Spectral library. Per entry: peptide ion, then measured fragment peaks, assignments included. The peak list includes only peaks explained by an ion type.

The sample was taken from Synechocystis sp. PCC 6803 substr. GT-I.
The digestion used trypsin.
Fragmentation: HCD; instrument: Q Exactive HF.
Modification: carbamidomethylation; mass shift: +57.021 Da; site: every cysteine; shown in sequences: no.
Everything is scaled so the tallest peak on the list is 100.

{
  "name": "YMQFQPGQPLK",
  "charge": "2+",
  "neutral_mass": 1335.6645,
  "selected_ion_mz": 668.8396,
  "mzs": [101.071, 104.053, 120.081, 129.102, 130.086, 136.076, 147.113, 183.149, 211.144, 248.140, 260.107, 260.197, 267.116, 276.134, 283.140, 295.111, 339.240, 357.250, 380.193, 404.193, 407.176, 423.170, 468.281, 493.278, 542.243, 542.329, 570.239, 622.355, 639.383, 698.297, 750.415, 767.442, 914.510, 1025.543, 1042.569, 1173.608],
  "intensities": [38, 6, 8, 4, 3, 24, 13, 4, 3, 5, 12, 3, 51, 11, 17, 15, 3, 44, 2, 7, 3, 22, 3, 3, 3, 5, 5, 3, 100, 2, 18, 5, 28, 11, 16, 3],
  "ann": ["Q immonium", "M immonium", "F immonium", "y1-H2O", "y1-NH3", "Y immonium", "y1", "int. PL-CO", "int. PL", "int. QF-CO", "int. MQ", "y2", "a2", "int. QF", "int. QPG", "b2", "y3-H2O", "y3", "int. PGQP", "int. QFQ", "int. MQF", "b3", "y4-NH3", "int. PGQPL", "a4", "y5", "b4", "y6-NH3", "y6", "b5", "y7-NH3", "y7", "y8", "y9-NH3", "y9", "y10"]
}
Assignment confidence: very high